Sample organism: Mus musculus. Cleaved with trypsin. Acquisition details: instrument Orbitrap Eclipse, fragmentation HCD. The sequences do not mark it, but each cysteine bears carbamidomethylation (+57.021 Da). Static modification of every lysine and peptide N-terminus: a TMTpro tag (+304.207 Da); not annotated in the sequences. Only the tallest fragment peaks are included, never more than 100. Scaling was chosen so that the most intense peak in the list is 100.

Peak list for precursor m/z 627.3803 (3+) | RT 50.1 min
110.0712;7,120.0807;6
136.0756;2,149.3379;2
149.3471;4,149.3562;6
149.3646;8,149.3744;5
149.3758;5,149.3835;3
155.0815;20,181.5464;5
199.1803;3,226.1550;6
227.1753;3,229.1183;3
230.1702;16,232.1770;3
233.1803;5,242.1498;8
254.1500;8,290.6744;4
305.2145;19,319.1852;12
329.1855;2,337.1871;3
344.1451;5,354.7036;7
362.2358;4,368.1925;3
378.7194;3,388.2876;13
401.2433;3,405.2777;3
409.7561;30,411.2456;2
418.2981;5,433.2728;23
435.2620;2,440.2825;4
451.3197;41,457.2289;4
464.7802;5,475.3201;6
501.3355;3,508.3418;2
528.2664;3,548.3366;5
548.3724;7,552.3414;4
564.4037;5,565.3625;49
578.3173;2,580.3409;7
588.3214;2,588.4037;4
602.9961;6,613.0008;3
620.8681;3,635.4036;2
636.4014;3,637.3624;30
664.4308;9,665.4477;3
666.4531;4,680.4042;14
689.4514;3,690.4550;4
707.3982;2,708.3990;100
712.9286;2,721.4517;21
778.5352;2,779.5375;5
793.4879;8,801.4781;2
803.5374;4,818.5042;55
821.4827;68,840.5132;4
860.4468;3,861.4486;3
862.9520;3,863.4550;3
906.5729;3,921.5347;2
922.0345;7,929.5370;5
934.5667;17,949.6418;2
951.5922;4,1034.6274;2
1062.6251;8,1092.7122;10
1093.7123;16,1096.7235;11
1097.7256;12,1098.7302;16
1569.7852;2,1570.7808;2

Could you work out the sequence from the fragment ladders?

With a charge of 3+, the precursor at m/z 627.3803 amounts to 1879.119 Da as a neutral molecule.

y ions read from the C-terminal end; the starting point is water plus a proton (19.018):
y1 451.3197: +432.3019 = K(+304.21)
y2 565.3625: +114.0428 = N
y3 664.4308: +99.0683 = V
y4 721.4517: +57.0209 = G
y5 818.5042: +97.0525 = P
Beyond the last y ion, up to the whole peptide (MH+): 1061.62 = a gap (residues unknown)

b-ion ladder, read starting at the N-terminus, from a single proton (1.007):
b1 433.2728: +432.2655 = Q with the terminal +304.21
b2 580.3409: +147.0681 = F
b3 637.3624: +57.0215 = G
b4 708.3990: +71.0366 = A
b5 821.4827: +113.0837 = L/I
b6 934.5667: +113.0840 = L/I
b7 1062.6251: +128.0584 = Q

Peptide: QFGALLQPGVNK | calculated mass: 1879.118 Da. The ladders do not distinguish L from I.

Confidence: 99%
Fragment ions: 451.3197 = y1 | 565.3625 = y2 | 664.4308 = y3 | 721.4517 = y4 | 818.5042 = y5 | 409.7561 = y5^2+ | 433.2728 = b1 | 580.3409 = b2 | 637.3624 = b3 | 708.3990 = b4 | 821.4827 = b5 | 934.5667 = b6 | 1062.6251 = b7 | 548.3366 = y2-NH3 | 801.4781 = y5-NH3 | 401.2433 = y5-NH3^2+ | 929.5370 = y6-NH3 | 405.2777 = a1 | 552.3414 = a2 | 680.4042 = a4 | 793.4879 = a5 | 906.5729 = a6 | 1034.6274 = a7 | 155.0815 = internal PG | 199.1803 = internal LL-CO | 227.1753 = internal LL | 242.1498 = internal LQ | 254.1500 = internal PGV | 368.1925 = internal PGVN | 120.0807 = imm. F | 305.2145 = cleaved tag